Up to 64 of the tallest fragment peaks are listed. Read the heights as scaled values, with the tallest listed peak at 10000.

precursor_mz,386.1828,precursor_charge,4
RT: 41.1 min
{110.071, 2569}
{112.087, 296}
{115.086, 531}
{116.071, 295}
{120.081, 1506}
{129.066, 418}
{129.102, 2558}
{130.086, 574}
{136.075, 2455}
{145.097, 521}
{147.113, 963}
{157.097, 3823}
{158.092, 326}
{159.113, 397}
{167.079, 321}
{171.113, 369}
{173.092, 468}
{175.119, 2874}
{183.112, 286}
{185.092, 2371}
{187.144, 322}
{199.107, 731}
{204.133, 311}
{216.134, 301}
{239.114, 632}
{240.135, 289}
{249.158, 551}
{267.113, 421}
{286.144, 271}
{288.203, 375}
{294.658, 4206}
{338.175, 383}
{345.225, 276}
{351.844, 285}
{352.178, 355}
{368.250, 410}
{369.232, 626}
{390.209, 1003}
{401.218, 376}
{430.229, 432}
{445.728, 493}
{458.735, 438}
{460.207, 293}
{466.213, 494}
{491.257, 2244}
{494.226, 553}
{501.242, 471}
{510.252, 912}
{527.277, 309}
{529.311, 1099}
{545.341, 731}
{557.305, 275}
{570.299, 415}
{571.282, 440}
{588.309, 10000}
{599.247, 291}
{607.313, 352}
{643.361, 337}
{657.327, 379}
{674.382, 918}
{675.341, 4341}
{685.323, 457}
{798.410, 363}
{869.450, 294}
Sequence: QQEHEMERDAIR
Certainty: 90%
Mods: none
Calculated mass: 1540.7052 Da
Precursor mass error: -2.0 ppm
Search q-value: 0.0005
Source protein: Large ribosomal subunit protein mL40 (Mrpl40, Q9Z2Q5)
Location: 126-137
Protein's organism: Mus musculus
Labelled peaks:
175.119,y1
288.203,y2
445.728,y7++
510.252,y8++
158.092,y1-NH3
501.242,y8-H2O++
239.114,b2-H2O
110.071,H immonium
112.087,R-NH3 immonium

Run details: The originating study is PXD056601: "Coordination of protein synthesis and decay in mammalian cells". The biological source of the sample is Mus musculus. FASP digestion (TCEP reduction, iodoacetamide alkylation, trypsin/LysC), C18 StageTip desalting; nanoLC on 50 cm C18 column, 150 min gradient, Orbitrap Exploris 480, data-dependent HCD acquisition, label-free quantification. Peptides were generated by digestion with trypsin. Fragment spectra were generated by HCD and measured on Orbitrap Exploris 480.